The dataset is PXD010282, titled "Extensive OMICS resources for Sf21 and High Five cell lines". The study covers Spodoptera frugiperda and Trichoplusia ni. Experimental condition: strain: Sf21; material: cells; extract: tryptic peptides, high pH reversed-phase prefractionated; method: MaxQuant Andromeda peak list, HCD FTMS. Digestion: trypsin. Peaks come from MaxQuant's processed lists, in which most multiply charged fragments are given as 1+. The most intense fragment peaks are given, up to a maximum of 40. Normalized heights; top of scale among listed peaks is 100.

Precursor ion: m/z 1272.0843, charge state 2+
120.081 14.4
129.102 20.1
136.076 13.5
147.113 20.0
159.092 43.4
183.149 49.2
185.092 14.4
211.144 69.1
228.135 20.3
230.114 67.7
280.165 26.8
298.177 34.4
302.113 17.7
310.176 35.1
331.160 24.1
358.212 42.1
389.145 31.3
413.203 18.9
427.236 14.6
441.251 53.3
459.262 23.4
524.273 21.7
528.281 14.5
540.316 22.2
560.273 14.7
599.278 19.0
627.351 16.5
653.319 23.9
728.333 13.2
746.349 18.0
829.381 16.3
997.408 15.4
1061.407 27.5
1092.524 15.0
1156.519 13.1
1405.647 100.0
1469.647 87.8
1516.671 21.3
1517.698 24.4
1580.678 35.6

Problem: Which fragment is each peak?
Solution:
120.081: imm. F
129.102: y1-H2O+
136.076: imm. Y
147.113: y1+
159.092: imm. W
280.165: int(SPL-H2O)
298.177: int(SPL)
302.113: b2+
310.176: y2+
358.212: int(PLF)
389.145: b3+
413.203: int(DSPL)
459.262: int(PLFT)
524.273: y4+
599.278: b5+
653.319: y5+
728.333: b6-H2O+
746.349: b6+
829.381: b7-H2O+
1092.524: y9-CH4SO+
1156.519: y9+
1405.647: y12-CH4SO+
1469.647: y12+
1580.678: y13-NH3+

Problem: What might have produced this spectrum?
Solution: WDSPLFTVQPTDEM[+15.9949]NLEDVYK
Estimated probability: 0.99
Other candidates: n/a

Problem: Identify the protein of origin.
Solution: Protein KTI12 homolog (LOC118279889, A0A9R0E4Q6, Spodoptera frugiperda), residues 158 to 178.